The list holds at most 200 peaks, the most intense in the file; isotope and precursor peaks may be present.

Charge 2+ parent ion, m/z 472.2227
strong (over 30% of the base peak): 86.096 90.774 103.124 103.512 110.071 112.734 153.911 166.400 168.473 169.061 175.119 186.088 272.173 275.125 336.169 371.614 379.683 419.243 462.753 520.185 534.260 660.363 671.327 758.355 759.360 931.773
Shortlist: {"GQSHDFPR": 0.99}
Chemical formula: C40H58N14O13
Theoretical neutral mass: 942.4308 Da
Error: +0.1 ppm
Intensity explained: 55%
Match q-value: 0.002
Precursor neutral mass: 942.431 Da
Residues whose order the peaks leave open: G1-Q2
Explained peaks: 175.119 [y1], 272.173 [y2], 419.243 [y3], 534.260 [y4], 671.327 [y5], 336.169 [y5++], 758.355 [y6], 379.683 [y6++], 186.088 [b2], 169.061 [b2-NH3], 110.071 [imm H], 759.360 [y6 isotope]

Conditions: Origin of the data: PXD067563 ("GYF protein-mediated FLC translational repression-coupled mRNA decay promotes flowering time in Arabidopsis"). Sample source (organism): Arabidopsis thaliana. Sample conditions: material: seedlings; time: 1 week old; genotype: gyf-1 complemented with pGYF1-GYF1-GFP; treatment: GFP-Trap pull-down; extract: GFP-Trap immunoprecipitate, on-bead digest. Enzyme used for proteolysis: trypsin. Which instrument and fragmentation? Orbitrap Eclipse and HCD.